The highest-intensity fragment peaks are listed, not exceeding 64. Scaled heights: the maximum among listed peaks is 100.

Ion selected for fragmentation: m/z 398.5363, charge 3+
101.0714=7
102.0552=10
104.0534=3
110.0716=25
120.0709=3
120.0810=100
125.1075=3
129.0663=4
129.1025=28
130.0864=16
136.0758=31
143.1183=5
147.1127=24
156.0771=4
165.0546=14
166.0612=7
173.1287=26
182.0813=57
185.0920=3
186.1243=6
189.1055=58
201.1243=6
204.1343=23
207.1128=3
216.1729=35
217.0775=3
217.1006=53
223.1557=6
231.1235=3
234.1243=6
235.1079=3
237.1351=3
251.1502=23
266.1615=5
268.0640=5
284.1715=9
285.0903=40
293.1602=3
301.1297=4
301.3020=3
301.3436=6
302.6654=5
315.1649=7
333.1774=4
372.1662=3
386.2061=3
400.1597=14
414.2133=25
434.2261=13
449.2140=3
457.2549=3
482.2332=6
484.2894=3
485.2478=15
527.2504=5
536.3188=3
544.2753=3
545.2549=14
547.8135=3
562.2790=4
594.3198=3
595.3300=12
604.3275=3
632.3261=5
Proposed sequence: LHYAFQTEGK - 0.99
Modifications: none | Molecular formula: C55H80N14O16 | Error: -0.5 ppm | Bonds covered: 8 of 9 | Precursor neutral mass: 1192.587 Da
Identified fragments:
120.0810 → imm. F
136.0758 → imm. Y
129.1025 → y1-18
414.2133 → b3
110.0716 → imm. H
147.1127 → y1
251.1502 → b2
204.1343 → y2
130.0864 → y1-17
485.2478 → b4
545.2549 → y5-17
434.2261 → y4
102.0552 → imm. E
101.0714 → imm. Q
315.1649 → y3-18
223.1557 → a2
186.1243 → y2-18
234.1243 → b4-18(2+)
632.3261 → b5
333.1774 → y3
562.2790 → y5
301.1297 → int HY
207.1128 → int YA-28
604.3275 → a5
372.1662 → int HYA
544.2753 → y5-18
457.2549 → a4
235.1079 → int YA

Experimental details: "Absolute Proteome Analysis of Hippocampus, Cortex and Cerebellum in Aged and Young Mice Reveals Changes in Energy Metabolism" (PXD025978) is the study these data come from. The sample was prepared from Mus musculus. Experimental condition: strain: C57BL/10J; extract: SDS lysate, MED FASP LysC and trypsin digest. The proteins were cleaved with trypsin. The measurements used Q Exactive HF as the mass spectrometer and HCD for fragmentation.